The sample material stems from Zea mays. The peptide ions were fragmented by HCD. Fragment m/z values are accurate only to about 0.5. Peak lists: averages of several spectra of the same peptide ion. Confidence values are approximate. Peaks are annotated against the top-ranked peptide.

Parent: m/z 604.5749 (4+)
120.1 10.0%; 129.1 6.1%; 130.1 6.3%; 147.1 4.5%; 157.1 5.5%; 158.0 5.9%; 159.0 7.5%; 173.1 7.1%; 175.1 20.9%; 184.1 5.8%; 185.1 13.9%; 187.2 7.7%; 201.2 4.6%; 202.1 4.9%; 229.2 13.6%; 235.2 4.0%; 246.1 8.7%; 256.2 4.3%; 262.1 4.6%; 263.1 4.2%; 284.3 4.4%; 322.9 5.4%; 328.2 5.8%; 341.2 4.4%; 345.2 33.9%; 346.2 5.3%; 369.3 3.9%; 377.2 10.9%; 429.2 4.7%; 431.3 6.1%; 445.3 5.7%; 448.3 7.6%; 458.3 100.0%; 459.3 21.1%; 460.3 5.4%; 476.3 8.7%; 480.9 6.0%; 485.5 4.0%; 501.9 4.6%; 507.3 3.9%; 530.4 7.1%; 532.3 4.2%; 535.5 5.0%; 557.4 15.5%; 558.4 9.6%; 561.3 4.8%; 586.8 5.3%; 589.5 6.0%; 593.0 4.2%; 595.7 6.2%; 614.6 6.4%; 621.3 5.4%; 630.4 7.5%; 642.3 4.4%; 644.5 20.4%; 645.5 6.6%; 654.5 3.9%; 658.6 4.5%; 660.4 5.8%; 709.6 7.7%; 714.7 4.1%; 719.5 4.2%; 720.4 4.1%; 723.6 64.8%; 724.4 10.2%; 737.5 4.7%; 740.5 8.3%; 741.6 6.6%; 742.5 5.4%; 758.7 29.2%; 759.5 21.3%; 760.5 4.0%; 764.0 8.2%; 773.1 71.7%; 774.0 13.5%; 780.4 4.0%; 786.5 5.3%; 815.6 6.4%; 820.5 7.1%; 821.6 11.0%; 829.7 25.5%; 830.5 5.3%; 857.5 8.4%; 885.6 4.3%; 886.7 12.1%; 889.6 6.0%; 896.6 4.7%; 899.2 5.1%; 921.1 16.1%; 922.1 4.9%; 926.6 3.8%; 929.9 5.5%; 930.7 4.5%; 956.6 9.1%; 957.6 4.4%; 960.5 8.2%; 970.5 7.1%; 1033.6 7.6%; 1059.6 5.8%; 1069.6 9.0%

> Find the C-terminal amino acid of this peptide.
Arginine, i.e. R.

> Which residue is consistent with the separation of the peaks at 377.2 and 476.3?
A gap of 99.1 fits valine (V), residue mass 99.1.

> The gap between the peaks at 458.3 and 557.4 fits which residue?
A residue mass of 99.1, that of valine (V), matches the observed gap of 99.1.

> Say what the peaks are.
mz,ion
175.1,y1
246.1,y2
345.2,y3
458.3,y4
557.4,y5
644.5,y6
758.7,y7
262.1,b3
377.2,b4
476.3,b5
660.4,b7
896.6,b9
1033.6,b10
723.6,b14 2+
773.1,b15 2+
829.7,b16 2+
886.7,b17 2+
157.1,y1-H2O
229.2,y2-NH3
328.2,y3-NH3
740.5,y7-H2O
642.3,b7-H2O
764.0,b15-H2O 2+
921.1,b18-H2O 2+
120.1,immonium F
459.3,y4 iso1
645.5,y6 iso1

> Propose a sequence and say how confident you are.
GGFDVLAVHHPEGEVINSVIVAR
Assignment confidence: secure